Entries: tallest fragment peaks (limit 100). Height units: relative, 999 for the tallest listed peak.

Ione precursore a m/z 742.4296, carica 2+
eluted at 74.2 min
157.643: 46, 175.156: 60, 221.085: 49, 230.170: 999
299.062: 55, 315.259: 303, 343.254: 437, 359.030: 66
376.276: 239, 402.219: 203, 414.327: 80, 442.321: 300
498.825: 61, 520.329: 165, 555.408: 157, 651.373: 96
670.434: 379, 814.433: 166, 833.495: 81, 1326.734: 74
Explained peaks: cleaved tag at 230.170, a1 at 315.259, b1 at 343.254, y1 at 376.276, a2 at 414.327, b2 at 442.321, y3 at 520.329, b3 at 555.408, y4 at 651.373, b4 at 670.434, y5 at 814.433, b5 at 833.495
Shortlist:
#1 [+229.1629]-LVLDYMSGK[+229.1629] [0.99]
Modified residues: a TMT 6/10/11-plex tag on the N-terminus and a TMT 6/10/11-plex tag on K9
Calculated mass: 1482.8522 Da
Matched intensity: 85%
Neutral mass: 1482.845 Da
Stretches of unproven order: S7-G8

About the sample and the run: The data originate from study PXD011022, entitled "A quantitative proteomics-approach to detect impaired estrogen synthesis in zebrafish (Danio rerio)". The sample comes from Danio rerio. Sample conditions: material: testis; time: 21 days exposure. Digested with trypsin. What were the spectra measured on? Q Exactive.